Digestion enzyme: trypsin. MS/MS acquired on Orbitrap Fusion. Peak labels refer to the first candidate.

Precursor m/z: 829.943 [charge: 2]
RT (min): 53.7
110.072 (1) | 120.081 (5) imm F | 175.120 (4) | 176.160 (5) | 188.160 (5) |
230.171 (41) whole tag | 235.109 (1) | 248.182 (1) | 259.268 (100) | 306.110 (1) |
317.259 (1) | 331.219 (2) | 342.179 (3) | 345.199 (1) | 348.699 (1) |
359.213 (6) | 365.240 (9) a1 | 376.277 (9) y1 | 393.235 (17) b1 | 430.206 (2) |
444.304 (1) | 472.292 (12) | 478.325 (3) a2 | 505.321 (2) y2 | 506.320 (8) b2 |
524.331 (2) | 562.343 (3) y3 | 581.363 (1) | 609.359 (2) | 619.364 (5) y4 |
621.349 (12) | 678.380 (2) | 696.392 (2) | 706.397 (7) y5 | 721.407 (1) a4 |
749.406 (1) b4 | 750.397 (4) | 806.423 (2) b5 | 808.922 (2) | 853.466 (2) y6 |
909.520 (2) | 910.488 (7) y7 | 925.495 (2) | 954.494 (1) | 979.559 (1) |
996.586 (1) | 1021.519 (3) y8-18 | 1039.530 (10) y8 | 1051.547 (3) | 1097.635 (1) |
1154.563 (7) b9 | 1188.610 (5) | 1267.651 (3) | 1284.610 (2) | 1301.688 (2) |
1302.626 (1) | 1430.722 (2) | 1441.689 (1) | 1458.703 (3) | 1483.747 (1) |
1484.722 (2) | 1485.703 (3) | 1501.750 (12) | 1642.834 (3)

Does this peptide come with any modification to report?
Yes. To be listed: a TMT 6/10/11-plex tag on the N-terminus and a TMT 6/10/11-plex tag on K11.

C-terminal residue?
K, that is, lysine.

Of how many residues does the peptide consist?
The peptide has 11 residues.

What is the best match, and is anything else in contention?
- [TMT6plex]-YLNEGFSGGEK[TMT6plex], 0.99

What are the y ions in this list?
y1, y2, y3, y4, y5, y6, y7 and y8.

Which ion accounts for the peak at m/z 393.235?
It is b1 at m/z 393.235: the first residue (Y), charge 1+.

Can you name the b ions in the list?
b1, b2, b4, b5 and b9.